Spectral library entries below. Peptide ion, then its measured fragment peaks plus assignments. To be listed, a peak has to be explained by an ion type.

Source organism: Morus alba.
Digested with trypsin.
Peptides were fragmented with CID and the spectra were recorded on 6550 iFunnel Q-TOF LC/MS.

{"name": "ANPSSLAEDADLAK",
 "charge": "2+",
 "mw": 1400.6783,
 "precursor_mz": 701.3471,
 "x": [608.806,70.066,186.088,761.358,446.265,88.038,1119.544,517.290,832.401,169.062,1032.539,1216.604,552.274,218.151,439.191,599.790,331.230,440.177,945.497],
 "y": [100,39,33,15,12,11,9,8,7,7,6,6,6,4,4,4,4,3,2],
 "ion": ["y12++","Imm-P","b2","y7","y4","Imm-D","y11","y5","y8","b2-NH3","y10","y12","b6-H2O","y2","b5-H2O","y12-H2O++","y3","b5-NH3","y9"]}
Confidence in the match: high

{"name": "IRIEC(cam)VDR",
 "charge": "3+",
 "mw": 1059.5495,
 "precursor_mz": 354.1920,
 "x": [290.147,86.095,389.209,72.081,336.674,253.163,275.128,512.320,195.108,348.182,256.658,549.245,102.054,175.118,465.735,270.190,383.274,465.238,672.351,348.846,243.132,348.512,654.334,660.282,372.178],
 "y": [100,68,67,36,33,32,27,25,22,21,18,18,16,14,12,11,11,7,5,5,5,4,4,3,3],
 "ion": ["y2","Imm-L/I","y3","Imm-V","b5++","b2-NH3","y4++","b4","y3++","p-H2O+++","b4++","y4","Imm-E","y1","y7-NH3++","b2","b3","y7-H2O++","b5","p-NH3+++ M+1","int IE","p-NH3+++","b5-H2O","y5-H2O","y3-NH3"]}
Confidence in the match: high

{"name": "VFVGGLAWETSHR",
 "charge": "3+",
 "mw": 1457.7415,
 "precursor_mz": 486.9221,
 "x": [219.148,606.810,72.080,247.144,120.079,680.347,86.096,528.770,175.119,557.273,500.256,408.196,346.213,171.111,629.291,886.420,815.379,84.043,299.173,159.091,1113.534,481.252,312.174],
 "y": [100,97,86,69,40,25,24,18,14,14,13,12,10,9,9,8,8,8,6,6,5,4,3],
 "ion": ["a2","y11++","Imm-V","b2","Imm-F","y12++","Imm-L/I","y9++","y1","y10++","y4","y6++","b3","int GL","y5","y7","y6","Imm-E-H2O","int GGLA","Imm-W","y10","p-NH3+++","y2"]}
Confidence in the match: high

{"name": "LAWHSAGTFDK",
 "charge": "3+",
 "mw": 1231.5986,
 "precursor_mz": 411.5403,
 "x": [86.095,157.132,638.310,560.267,524.747,185.127,431.710,319.665,551.257,725.351,262.139,405.860,120.079,249.123,862.402,130.086,225.098,515.738,245.112,159.092,482.211,409.208,621.296,310.662,516.224,707.337],
 "y": [100,74,38,33,30,21,17,15,9,9,6,6,5,4,4,4,4,3,3,2,2,2,2,1,1,1],
 "ion": ["Imm-L/I","a2","y6","y10++","y9++","b2","y8++","y6++","y10-H2O++","y7","y2","p-NH3+++","Imm-F","int TF","y8","y1-NH3","int HS","y9-H2O++","y2-NH3","Imm-W","int AWHS","y3","y6-NH3","y6-H2O++","y9-NH3++","y7-H2O"]}
Confidence in the match: high

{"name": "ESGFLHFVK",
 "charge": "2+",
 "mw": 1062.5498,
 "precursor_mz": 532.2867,
 "x": [523.271,147.112,120.080,86.096,403.161,84.079,847.477,671.315,129.100,246.179,467.749,643.399,72.081,217.080,421.165,530.304,130.084,800.368,818.395],
 "y": [100,39,29,19,18,17,15,12,11,11,10,10,7,7,5,5,4,4,4],
 "ion": ["p-H2O++","y1","Imm-F","Imm-L/I","b4-H2O","Imm-K-NH3","y7","b6","y1-H2O","y2","y8++","y5","Imm-V","b2","b4","y4","y1-NH3","b7-H2O","b7"]}
Confidence in the match: fairly high

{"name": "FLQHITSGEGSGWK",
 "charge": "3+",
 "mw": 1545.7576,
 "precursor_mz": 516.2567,
 "x": [120.079,635.296,86.095,110.071,233.165,147.111,700.353,261.161,807.365,534.265,643.797,507.250,510.249,908.410,159.091,691.344,390.213],
 "y": [100,48,38,36,32,29,26,26,24,23,18,16,16,15,14,13,13],
 "ion": ["Imm-F","y12-NH3++","Imm-L/I","Imm-H","a2","y1","y13++","b2","y8","y5","y12++","b9++","p-H2O+++","y9","Imm-W","y13-H2O++","y3"]}
Confidence in the match: fairly high